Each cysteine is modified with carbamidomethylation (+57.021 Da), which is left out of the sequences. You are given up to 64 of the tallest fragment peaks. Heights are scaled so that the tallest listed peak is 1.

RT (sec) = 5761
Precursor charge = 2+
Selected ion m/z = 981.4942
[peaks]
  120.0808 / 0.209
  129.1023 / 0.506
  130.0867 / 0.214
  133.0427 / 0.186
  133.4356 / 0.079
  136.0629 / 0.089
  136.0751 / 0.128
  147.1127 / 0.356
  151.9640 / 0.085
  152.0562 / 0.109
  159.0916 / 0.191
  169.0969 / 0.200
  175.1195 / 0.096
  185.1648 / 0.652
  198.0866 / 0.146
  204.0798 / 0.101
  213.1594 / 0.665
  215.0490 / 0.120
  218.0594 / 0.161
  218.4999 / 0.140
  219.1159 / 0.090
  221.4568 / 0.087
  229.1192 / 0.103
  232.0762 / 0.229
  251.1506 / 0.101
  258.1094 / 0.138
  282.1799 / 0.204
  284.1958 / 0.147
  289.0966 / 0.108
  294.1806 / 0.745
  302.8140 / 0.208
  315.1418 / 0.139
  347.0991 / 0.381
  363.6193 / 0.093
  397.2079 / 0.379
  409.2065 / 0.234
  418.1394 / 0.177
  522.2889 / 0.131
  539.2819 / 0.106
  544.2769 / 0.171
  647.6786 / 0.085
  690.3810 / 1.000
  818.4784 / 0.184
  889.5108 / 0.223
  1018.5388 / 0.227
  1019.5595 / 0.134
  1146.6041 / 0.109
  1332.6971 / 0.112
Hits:
#1 VLACGEWQEAKPALDFK	very strong
Modified residues: only the fixed ones; Elemental formula: C89H136N22O26S; Theoretical neutral mass: 1960.9717 Da; Bond coverage: 11 of 16; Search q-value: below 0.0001; From protein: Bifunctional purine biosynthesis protein PurH (purH, B4EYT2); Protein's organism: Proteus mirabilis; Measured neutral mass: 1960.974 Da; Residues whose order the peaks leave open: V1-L2, C4-E6, Q8-E9, P12-A13
Annotation: 690.3810: y6+, 294.1806: y2+, 213.1594: b2+, 185.1648: a2+, 129.1023: y1-H2O+, 347.0991: internal CGE, 397.2079: internal PALD, 147.1127: y1+, 409.2065: y3+, 232.0762: internal AC, 889.5108: y8+, 130.0867: y1-NH3+, 120.0808: immonium F, 282.1799: internal PAL, 169.0969: internal PA, 159.0916: immonium W, 133.0427: immonium C(cam), 818.4784: y7+, 418.1394: internal ACGE, 544.2769: internal PALDF, 218.0594: internal CG, 284.1958: b3+, 315.1418: internal WQ, 258.1094: internal QE, 522.2889: y4+, 1332.6971: y11+, 1146.6041: y10+, 289.0966: internal ACG, 229.1192: internal LD, 204.0798: internal AC-CO

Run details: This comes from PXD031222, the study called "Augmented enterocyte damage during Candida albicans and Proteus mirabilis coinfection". Organisms in this study: Candida albicans and Proteus mirabilis HI4320. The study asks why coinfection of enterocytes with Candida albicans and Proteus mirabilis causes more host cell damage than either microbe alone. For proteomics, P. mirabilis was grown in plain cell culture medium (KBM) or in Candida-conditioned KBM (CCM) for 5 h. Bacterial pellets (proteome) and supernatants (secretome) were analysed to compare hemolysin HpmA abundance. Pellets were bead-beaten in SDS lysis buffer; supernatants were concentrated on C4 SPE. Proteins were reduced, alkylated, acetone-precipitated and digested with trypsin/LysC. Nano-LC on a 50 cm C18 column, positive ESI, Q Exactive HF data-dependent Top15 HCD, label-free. Experimental condition: strain: HI4320; medium: KBM cell culture medium; treatment: none (unconditioned medium); time: 5 h. Digestion enzyme: trypsin. Spectra from Q Exactive HF.